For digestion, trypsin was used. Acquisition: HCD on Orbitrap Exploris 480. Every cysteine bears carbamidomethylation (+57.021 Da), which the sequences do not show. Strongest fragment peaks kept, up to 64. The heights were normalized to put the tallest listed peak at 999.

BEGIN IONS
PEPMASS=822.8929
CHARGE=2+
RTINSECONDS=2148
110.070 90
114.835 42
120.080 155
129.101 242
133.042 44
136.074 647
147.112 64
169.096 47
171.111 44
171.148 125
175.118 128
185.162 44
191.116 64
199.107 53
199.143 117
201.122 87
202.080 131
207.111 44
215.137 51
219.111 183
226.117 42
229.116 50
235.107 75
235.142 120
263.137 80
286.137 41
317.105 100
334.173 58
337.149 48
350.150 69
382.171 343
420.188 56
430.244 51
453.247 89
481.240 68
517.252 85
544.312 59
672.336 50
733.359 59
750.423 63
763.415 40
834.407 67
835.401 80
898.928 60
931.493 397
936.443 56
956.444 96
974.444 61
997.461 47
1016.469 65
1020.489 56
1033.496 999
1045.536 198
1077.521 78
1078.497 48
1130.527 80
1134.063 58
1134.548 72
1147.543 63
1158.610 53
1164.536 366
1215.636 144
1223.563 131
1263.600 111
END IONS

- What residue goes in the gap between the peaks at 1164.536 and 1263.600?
  A difference of 99.064 is observed; it matches valine (V), residue mass 99.068.

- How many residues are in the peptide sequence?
  It contains 14 residues.

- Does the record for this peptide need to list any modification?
  No reportable modification.

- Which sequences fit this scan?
  1) FAYVMPTYQNPTGR (near certain, 99%)

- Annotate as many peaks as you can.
  imm. F 120.08 | imm. Y 136.07 | internal PT-CO 171.11 | y1 175.12 | a2 191.12 | internal PT 199.11 | internal AY-CO 207.11 | b2 219.11 | internal AY 235.11 | internal YV-CO 235.14 | internal YV 263.14 | internal AYV 334.17 | b3 382.17 | a4 453.25 | b4 481.24 | y9++ 517.25 | y6 672.34 | y7 835.40 | y8 936.44 | y9-NH3 1016.47 | y9 1033.50 | y10 1164.54 | y11 1263.60
Probably co-isolated: NSDLGLNPATSGMVIR [z=2] - b2 202.08 | b3 317.11 | y9 931.49 | y10 1045.54 | y12 1215.64